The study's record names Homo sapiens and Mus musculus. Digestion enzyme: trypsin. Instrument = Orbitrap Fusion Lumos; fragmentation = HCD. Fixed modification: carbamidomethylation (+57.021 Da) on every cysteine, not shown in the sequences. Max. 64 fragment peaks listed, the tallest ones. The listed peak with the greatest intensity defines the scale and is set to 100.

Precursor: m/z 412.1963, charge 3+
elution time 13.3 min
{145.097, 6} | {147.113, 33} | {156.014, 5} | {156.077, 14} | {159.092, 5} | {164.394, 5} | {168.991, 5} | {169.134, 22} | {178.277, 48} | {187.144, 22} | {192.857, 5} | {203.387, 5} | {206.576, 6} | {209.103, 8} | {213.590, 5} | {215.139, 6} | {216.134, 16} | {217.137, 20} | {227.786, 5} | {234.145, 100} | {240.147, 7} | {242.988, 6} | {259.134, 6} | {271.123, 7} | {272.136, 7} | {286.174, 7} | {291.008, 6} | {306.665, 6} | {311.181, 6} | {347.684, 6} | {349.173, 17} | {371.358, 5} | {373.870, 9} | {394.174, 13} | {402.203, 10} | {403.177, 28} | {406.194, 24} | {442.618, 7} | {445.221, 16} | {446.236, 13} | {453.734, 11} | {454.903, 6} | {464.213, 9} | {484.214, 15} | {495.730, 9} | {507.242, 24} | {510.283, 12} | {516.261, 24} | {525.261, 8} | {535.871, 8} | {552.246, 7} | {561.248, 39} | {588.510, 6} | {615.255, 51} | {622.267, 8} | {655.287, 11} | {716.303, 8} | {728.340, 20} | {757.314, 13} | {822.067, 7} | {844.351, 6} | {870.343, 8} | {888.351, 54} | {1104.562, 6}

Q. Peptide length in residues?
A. 11 residues long.

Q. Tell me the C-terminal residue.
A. It is lysine (K).

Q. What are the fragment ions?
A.
ion	m/z
y1	147.113
y2	234.145
y3	349.173
y4	406.194
y5	507.242
y6	622.267
y9 2+	495.730
y10 2+	561.248
b4	516.261
b6	728.340
y2-H2O	216.134
y10-H2O 2+	552.246
a2	217.137
int. MRD	403.177
int. RDPD	484.214

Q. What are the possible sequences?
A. {"IMRDPDTGN[+0.9840]SK": "99%"}

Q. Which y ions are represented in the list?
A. y1, y2, y3, y4, y5, y6, y9 and y10.

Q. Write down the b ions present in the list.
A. b4 and b6.

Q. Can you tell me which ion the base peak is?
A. Peak at m/z 234.145, assigned y2: the last 2 residues (SK), charge 1+.

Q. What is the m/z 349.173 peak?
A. It is y3 at m/z 349.173: the last 3 residues (NSK), charge 1+.